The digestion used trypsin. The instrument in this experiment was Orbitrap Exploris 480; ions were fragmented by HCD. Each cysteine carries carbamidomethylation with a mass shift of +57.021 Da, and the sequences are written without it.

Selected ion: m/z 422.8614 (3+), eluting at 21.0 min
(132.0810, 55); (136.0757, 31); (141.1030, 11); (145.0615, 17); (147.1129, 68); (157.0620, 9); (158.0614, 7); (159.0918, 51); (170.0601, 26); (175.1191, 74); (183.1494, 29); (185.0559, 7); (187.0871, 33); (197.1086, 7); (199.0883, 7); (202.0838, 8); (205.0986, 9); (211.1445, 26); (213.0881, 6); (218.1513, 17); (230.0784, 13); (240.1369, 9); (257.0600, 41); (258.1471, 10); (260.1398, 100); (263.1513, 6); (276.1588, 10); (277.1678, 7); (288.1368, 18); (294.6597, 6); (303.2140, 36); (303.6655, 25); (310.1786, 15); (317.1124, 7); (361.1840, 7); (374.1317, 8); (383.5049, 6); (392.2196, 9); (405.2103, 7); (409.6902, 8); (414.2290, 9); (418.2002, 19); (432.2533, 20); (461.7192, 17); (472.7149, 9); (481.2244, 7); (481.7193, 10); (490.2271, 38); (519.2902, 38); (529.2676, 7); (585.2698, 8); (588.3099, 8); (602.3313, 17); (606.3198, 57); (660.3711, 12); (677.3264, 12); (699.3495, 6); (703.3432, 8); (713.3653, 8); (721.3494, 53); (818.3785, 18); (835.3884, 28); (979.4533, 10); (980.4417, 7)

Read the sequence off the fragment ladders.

The precursor, m/z 422.8614 with charge state 3+, has neutral mass 1265.562 Da.

For the y series, read from the C-terminus and start from water plus a proton (19.018):
y1 175.1191: +156.1013 = R
y2 303.2140: +128.0949 = K
y3 432.2533: +129.0393 = E
y4 519.2902: +87.0369 = S
y5 606.3198: +87.0296 = S
y6 721.3494: +115.0296 = D
y7 835.3884: +114.0390 = N
y9 979.4533: +144.0649 = maybe G + S; order not shown
From the end of the y ladder to the whole peptide (MH+): 287.12 = maybe T + W; order not shown

Reading, N- to C-terminus: (287.12 Da)(144.0649 Da)NDSSEKR (unresolved stretches are given as masses).

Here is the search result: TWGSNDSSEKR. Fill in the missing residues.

287.12 Da is TW, whose residues add up to 287.127.
144.0649 Da is GS, whose residues add up to 144.053.
Whole peptide: calculated 1265.564 Da, measured 1265.562.

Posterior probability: 99%
Matched peaks:
- 145.0615: internal GS
- 159.0918: W immonium
- 175.1191: y1
- 202.0838: internal SN
- 230.0784: internal ND
- 240.1369: internal EK-H2O
- 258.1471: internal EK
- 260.1398: a2
- 288.1368: b2
- 294.6597: y5-H2O 2+
- 303.2140: y2
- 303.6655: y5 2+
- 317.1124: internal SND
- 361.1840: y6 2+
- 374.1317: internal GSND
- 409.6902: y7-NH3 2+
- 418.2002: y7 2+
- 432.2533: y3
- 461.7192: y8 2+
- 481.2244: y9-H2O 2+
- 481.7193: y9-NH3 2+
- 490.2271: y9 2+
- 519.2902: y4
- 588.3099: y5-H2O
- 606.3198: y5
- 703.3432: y6-H2O
- 721.3494: y6
- 818.3785: y7-NH3
- 835.3884: y7
- 979.4533: y9